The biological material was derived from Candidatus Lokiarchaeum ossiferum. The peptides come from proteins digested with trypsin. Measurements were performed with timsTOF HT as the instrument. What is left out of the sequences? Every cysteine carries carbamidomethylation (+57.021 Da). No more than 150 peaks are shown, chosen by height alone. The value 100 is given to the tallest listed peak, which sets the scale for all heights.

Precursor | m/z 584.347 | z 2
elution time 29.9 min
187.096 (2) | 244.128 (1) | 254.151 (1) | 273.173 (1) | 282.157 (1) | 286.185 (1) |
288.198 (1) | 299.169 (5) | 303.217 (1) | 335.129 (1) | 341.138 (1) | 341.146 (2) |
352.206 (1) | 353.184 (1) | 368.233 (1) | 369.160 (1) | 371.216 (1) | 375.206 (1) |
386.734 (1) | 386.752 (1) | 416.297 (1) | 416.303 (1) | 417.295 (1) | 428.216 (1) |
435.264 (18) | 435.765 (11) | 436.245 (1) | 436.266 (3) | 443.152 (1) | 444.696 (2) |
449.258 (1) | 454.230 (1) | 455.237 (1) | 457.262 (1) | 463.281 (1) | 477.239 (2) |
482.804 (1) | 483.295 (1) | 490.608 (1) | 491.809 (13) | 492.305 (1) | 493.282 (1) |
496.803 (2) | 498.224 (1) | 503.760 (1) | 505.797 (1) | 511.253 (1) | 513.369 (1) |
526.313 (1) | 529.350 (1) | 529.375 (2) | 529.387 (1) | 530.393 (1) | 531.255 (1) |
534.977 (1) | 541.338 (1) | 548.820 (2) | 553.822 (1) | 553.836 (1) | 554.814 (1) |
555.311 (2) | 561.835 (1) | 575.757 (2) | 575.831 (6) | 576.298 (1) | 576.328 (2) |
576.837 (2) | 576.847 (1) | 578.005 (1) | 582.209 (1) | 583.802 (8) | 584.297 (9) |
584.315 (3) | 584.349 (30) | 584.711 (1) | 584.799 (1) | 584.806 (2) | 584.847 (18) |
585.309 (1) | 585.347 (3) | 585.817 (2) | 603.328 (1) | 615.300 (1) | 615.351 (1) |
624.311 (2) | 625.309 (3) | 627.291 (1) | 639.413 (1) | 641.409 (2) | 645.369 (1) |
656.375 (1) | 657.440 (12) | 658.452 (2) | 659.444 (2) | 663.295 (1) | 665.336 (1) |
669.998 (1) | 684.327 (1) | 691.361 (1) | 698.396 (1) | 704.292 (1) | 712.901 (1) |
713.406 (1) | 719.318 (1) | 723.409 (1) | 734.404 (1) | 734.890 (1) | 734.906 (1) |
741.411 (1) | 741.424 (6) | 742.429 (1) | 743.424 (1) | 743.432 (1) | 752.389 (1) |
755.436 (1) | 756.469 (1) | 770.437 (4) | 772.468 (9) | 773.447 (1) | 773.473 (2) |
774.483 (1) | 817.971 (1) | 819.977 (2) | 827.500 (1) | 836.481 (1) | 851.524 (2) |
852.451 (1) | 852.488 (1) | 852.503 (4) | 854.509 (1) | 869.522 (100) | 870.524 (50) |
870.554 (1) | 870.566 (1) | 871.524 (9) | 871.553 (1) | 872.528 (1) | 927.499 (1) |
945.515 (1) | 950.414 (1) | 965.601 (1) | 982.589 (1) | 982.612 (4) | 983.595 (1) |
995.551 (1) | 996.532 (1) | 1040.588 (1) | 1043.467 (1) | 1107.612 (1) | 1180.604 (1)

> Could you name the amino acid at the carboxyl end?
It is lysine (K).

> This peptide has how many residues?
10 residues.

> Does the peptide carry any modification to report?
No, none.

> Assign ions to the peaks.
- 286.185: y2-NH3+
- 299.169: b3+
- 303.217: y2+
- 341.146: internal PDQ
- 386.734: y6++
- 416.297: y3+
- 435.264: y7++
- 435.765: y7++ iso1
- 436.266: y7++ iso2
- 454.230: internal IPDQ
- 455.237: internal IPDQ iso1
- 482.804: y8-H2O++
- 483.295: y8-NH3++
- 491.809: y8++
- 511.253: b5+
- 529.375: y4+
- 548.820: y9++
- 575.831: precursor-NH3++
- 576.328: precursor-NH3++ iso1
- 584.349: precursor++
- 657.440: y5+
- 752.389: b7+
- 755.436: y6-NH3+
- 772.468: y6+
- 773.473: y6+ iso1
- 774.483: y6+ iso2
- 851.524: y7-H2O+
- 852.503: y7-NH3+
- 869.522: y7+
- 870.524: y7+ iso1
- 871.524: y7+ iso2
- 872.528: y7+ iso3
- 982.612: y8+

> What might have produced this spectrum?
ANIPDQIIRK (near certain, 99%)

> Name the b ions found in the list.
b3, b5 and b7.

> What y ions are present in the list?
y2, y3, y4, y5, y6, y7, y8 and y9.

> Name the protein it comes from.
Xaa-Pro dipeptidase (NEF87_002979, A0ABY6HW64), residues 282 to 291.